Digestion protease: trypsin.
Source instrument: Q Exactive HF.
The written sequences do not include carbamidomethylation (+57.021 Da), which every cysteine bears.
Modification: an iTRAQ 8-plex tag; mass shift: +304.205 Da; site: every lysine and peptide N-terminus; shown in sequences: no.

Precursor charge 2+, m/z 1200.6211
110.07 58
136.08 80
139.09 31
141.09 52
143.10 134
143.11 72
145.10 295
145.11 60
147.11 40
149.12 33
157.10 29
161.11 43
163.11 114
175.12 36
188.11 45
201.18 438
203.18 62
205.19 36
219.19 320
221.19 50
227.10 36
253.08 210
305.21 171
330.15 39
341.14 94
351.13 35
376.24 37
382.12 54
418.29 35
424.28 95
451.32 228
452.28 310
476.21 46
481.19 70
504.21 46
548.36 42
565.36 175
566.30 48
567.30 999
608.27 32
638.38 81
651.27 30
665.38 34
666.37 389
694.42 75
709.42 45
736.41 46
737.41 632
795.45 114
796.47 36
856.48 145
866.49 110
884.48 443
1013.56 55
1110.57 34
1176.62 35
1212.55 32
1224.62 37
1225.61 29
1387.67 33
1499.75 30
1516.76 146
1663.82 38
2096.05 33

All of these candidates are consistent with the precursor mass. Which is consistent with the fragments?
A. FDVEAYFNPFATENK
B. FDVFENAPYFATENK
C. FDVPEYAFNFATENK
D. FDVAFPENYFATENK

D.

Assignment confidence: 99%
Fragment matches: 136.08 is imm. Y, 227.10 is internal PE, 341.14 is internal PEN, 424.28 is a1, 451.32 is y1, 452.28 is b1, 504.21 is internal PENY, 565.36 is y2, 567.30 is b2, 638.38 is a3, 666.37 is b3, 737.41 is b4, 795.45 is y4, 856.48 is a5, 866.49 is y5, 884.48 is b5, 1013.56 is y6, 1110.57 is b7, 1176.62 is y7, 1224.62 is b8, 1387.67 is b9, 1516.76 is y10, 1663.82 is y11